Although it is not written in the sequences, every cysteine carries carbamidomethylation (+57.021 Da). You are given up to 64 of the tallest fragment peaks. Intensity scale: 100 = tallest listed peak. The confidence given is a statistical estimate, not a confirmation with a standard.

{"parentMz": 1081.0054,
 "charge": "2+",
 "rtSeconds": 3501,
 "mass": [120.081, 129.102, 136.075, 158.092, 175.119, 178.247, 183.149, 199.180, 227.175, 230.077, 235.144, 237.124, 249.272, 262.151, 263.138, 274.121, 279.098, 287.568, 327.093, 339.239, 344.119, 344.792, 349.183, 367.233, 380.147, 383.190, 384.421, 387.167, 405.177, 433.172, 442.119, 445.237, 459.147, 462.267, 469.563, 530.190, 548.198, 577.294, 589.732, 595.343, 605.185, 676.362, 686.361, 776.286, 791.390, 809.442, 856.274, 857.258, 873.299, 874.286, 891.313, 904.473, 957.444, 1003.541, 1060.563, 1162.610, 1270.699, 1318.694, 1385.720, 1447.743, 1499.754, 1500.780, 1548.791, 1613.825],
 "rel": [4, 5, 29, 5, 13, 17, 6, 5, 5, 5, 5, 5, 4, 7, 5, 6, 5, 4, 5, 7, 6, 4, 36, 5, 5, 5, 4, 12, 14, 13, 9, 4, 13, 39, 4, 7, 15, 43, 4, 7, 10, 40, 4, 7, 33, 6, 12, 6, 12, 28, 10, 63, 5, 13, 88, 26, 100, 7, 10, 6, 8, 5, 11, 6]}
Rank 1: (-18.01)-EGTYDNNDPIGVLDVDISSR
Conf.: 55%
Runners-up: none
Precursor neutral mass: 2159.996 Da
Annotated peaks: y12 (1270.699), y10 (1060.563), y8 (904.473), y5 (577.294), y6 (676.362), y4 (462.267), y3 (349.183), y7 (791.390), imm(Y) (136.075), b8-NH3 (874.286), b5 (548.198), a4 (405.177), y1 (175.119), y9 (1003.541), b4 (433.172), int. DNND (459.147), b8-H2O (873.299), y13 (1385.720), b8 (891.313), b7 (776.286), y2 (262.151), b5-H2O (530.190), int. PIGVLD (595.343), int. DNN (344.119), y15 (1613.825), int. TYD (380.147), int. YD (279.098), y1-NH3 (158.092), int. DPIG (383.190), int. DN (230.077), int. PIGV (367.233), y4-NH3 (445.237)

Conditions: The sample derives from Prevotella intermedia ATCC 25611 = DSM 20706. Recorded for this sample: strain: ATCC 25611. The digest was prepared with trypsin. For these measurements the instrument was Orbitrap Fusion Lumos.